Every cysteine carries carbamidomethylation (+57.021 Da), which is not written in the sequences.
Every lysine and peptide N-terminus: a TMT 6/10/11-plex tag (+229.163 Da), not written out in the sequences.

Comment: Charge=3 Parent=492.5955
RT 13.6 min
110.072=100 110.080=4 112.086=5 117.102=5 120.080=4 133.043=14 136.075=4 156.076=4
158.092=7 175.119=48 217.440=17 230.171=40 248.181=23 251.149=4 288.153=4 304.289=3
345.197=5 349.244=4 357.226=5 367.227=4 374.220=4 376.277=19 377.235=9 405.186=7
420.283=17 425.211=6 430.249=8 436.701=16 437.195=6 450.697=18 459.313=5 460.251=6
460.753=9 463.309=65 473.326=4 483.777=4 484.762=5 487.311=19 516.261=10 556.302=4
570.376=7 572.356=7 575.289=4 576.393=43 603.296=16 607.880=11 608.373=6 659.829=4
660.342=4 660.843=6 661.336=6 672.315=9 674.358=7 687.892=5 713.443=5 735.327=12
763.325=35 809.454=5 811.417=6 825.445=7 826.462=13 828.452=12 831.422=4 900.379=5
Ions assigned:
110.072: immonium H
133.043: immonium C(cam)
230.171: cleaved tag
251.149: int HL
345.197: b1
357.226: y4++
374.220: a2
376.277: y1
450.697: b6++
463.309: y2
516.261: b3
576.393: y3
603.296: b4
713.443: y4
735.327: a5
763.325: b5
900.379: b6
What it could be:
- DGNSCHLSK: almost certain
Chemical formula: C55[13C]8H104N16[15N]2O20S; Bond coverage: 7 of 8; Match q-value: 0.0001

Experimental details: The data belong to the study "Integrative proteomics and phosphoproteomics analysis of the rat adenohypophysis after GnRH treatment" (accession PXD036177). This sample is of Rattus norvegicus origin. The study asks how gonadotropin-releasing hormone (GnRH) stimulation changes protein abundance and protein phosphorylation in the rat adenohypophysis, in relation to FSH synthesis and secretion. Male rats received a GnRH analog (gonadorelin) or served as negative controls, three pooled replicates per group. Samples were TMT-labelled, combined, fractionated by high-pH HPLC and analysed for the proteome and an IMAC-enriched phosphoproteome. Sample details: material: adenohypophysis; multiplexed conditions: negative control and GnRH (gonadorelin) treated. Proteolytic enzyme: trypsin. MS2 spectra: HCD, acquired on Q Exactive HF.